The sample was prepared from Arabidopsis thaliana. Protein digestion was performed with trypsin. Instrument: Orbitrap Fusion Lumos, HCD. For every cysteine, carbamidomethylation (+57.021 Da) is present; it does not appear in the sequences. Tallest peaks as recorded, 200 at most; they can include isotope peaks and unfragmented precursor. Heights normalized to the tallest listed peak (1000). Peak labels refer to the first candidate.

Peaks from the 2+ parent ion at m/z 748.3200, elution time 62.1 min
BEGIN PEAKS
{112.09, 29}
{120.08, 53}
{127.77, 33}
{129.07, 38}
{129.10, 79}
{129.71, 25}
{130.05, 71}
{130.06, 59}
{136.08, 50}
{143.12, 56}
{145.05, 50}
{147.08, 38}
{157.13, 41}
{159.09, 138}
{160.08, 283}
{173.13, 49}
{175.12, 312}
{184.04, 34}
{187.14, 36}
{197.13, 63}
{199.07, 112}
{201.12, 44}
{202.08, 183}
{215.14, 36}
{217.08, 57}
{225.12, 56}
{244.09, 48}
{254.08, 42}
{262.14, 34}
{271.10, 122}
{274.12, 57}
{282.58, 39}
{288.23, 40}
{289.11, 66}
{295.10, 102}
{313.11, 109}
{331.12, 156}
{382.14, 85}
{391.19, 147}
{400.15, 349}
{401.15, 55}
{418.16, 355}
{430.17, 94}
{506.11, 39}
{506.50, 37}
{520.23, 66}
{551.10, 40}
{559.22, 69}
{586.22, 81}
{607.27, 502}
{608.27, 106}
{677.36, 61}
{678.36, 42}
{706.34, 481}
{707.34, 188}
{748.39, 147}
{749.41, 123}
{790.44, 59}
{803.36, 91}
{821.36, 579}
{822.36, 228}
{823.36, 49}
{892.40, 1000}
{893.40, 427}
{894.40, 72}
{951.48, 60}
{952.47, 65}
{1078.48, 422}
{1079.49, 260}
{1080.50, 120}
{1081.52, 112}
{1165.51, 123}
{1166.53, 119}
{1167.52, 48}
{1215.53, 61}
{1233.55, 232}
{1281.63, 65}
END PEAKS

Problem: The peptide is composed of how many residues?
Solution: The peptide has 13 residues.

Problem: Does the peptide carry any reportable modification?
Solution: Yes: acetylation on the N-terminus.

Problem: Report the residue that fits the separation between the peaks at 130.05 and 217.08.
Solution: gap=87.03; residue=serine (S); residue mass=87.03

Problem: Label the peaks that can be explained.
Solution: 112.09 = imm(R-NH3); 130.05 = b1; 159.09 = imm(W); 175.12 = y1; 199.07 = b2-H2O; 202.08 = int SN; 217.08 = b2; 271.10 = int SNS-H2O; 274.12 = int SW; 289.11 = int SNS; 313.11 = b3-H2O; 331.12 = b3; 391.19 = y3; 400.15 = b4-H2O; 401.15 = b4-H2O M+1; 418.16 = b4; 520.23 = y4; 586.22 = b5-H2O; 607.27 = y5; 608.27 = y5 M+1; 706.34 = y6; 707.34 = y6 M+1; 821.36 = y7; 822.36 = y7 M+1; 823.36 = y7 M+2; 892.40 = y8; 893.40 = y8 M+1; 894.40 = y8 M+2; 1078.48 = y9; 1079.49 = y9 M+1; 1165.51 = y10

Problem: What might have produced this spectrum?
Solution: [Acetyl]-SSNSWADVSESER (99%)

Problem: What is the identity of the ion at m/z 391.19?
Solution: Peak at m/z 391.19, assigned y3: the last 3 residues (SER), charge 1+.